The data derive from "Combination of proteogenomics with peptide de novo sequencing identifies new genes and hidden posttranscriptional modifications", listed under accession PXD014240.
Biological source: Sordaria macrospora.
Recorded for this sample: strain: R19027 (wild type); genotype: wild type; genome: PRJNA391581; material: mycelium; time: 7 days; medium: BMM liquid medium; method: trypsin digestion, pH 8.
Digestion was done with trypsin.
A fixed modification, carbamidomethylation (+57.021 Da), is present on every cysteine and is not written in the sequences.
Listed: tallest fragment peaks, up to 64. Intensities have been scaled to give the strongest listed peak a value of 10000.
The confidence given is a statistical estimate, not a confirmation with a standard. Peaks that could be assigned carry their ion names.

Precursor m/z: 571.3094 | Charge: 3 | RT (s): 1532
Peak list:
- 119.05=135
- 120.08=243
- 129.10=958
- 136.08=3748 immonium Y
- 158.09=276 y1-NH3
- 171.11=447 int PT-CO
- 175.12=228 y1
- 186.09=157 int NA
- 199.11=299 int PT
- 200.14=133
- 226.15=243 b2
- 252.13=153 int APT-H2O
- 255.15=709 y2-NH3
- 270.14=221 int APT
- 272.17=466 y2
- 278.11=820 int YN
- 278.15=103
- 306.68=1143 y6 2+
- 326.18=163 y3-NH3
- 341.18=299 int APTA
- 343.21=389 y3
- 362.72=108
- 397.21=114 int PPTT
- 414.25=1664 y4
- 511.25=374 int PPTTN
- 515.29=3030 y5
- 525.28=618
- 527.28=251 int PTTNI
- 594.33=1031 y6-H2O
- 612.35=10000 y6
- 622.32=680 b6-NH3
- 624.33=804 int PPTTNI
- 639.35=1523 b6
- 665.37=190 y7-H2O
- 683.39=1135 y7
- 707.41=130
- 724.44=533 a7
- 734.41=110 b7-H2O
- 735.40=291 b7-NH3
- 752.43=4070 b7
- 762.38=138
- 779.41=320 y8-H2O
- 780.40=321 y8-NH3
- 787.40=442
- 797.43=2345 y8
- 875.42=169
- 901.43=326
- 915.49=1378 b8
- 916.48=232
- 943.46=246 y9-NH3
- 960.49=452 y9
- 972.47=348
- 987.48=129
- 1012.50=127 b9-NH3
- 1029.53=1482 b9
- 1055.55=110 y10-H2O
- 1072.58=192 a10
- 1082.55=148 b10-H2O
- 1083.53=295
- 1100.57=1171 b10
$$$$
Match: KPPTTNIYNAPTAAPR
Confidence in the match: 99%
Also possible: n/a
PTMs: none
Mass error: +0.6 ppm
Bonds covered: 11 of 15
Source protein: Uncharacterized protein (SMACR_01072, A0A8S8ZLU2)
Protein's organism: Sordaria macrospora
Precursor neutral mass: 1710.906 Da